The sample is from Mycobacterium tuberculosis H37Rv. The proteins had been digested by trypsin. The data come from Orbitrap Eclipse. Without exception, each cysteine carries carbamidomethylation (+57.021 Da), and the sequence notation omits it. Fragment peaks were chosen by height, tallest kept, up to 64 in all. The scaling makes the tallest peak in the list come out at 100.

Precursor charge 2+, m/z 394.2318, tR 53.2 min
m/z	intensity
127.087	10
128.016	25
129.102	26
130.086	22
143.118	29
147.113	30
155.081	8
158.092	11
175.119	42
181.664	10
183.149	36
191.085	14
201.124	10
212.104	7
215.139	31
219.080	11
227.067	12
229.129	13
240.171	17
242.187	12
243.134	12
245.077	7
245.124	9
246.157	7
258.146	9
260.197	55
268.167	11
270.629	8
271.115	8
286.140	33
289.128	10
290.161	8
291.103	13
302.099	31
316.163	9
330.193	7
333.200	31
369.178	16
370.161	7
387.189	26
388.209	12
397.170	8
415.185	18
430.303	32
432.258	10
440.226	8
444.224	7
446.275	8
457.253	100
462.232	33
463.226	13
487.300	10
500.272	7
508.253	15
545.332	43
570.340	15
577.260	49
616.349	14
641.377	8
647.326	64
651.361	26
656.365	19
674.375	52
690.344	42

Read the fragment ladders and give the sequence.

The precursor at m/z 394.2318, charge 2+, has a neutral mass of 786.449 Da.

y ions in order from the C-terminus, measured from water plus a proton (19.018):
y1 147.113: +128.095 = K
y2 260.197: +113.084 = L/I
y4 430.303: +170.106 = a gap consistent with A + V, or G + L/I
y5 545.332: +115.029 = D
y6 674.375: +129.043 = E
Delta (MH+ - last y): 113.08 = L/I

The b ladder begins at 1.007 (a proton) and is read from the N-terminus:
b2 243.134: +242.127 = a gap consistent with E + L/I, or K + N
b4 415.185: +172.051 = a gap consistent with D + G
From the end of the b ladder to the whole peptide (MH+, less water): 354.26 = an unassigned stretch

Given the precursor mass, the b ion at 415.185 and the y ion at 430.303 break bonds that are 57.02 apart: G
Given the precursor mass, the b ion at 415.185 and the y ion at 260.197 break bonds that are 113.08 apart: L/I

With a calculated mass of 786.449 Da, IEDGLLK is the matched peptide. The masses do not tell L from I, so that choice is not read from the ladders.

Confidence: firm, 99%
Identified fragments: 129.102 -> y1-H2O, 130.086 -> y1-NH3, 147.113 -> y1, 215.139 -> a2, 242.187 -> y2-H2O, 243.134 -> b2, 260.197 -> y2, 286.140 -> internal DGL, 302.099 -> internal EDG, 387.189 -> a4, 397.170 -> b4-H2O, 415.185 -> b4, 430.303 -> y4, 545.332 -> y5, 656.365 -> y6-H2O, 674.375 -> y6